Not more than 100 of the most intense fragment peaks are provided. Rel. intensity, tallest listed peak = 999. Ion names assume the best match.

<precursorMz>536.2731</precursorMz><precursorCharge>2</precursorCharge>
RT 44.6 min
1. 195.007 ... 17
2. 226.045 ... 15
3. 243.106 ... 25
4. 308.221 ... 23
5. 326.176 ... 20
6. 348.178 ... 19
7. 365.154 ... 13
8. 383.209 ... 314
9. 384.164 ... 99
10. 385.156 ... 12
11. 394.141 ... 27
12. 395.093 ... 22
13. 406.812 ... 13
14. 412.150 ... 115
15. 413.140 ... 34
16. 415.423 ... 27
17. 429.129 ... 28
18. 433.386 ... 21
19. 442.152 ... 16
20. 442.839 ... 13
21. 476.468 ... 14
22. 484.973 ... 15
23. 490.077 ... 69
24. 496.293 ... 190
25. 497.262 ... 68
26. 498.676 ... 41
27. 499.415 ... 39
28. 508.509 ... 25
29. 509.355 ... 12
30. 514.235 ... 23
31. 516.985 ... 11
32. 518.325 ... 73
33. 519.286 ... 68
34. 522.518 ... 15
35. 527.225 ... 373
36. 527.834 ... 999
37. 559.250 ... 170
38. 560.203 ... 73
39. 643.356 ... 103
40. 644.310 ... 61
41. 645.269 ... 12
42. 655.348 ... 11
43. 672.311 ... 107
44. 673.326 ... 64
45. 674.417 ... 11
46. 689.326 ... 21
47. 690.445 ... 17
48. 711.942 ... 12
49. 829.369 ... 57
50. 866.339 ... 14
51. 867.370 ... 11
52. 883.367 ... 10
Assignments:
383.209 y4
496.293 y5
559.250 b4-NH3
412.150 b3-NH3
672.311 b5-NH3
643.356 y6
673.326 b5-NH3 iso1
243.106 b2
689.326 b5
326.176 y3
ID: QNWFLGHLG - very strong, 99%
Modified residues: none
Error: +1.8 ppm
Matched intensity: 31%
Cleavages seen: 5 of 8
Termini: one end was not made by the enzyme
Residues the ladder does not order: Q1-N2, H7-G9

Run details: Sample conditions: run type: standard; material: synthetic tryptic peptide pool. Setup: Orbitrap Fusion ETD, CID. Source: synthetic peptides.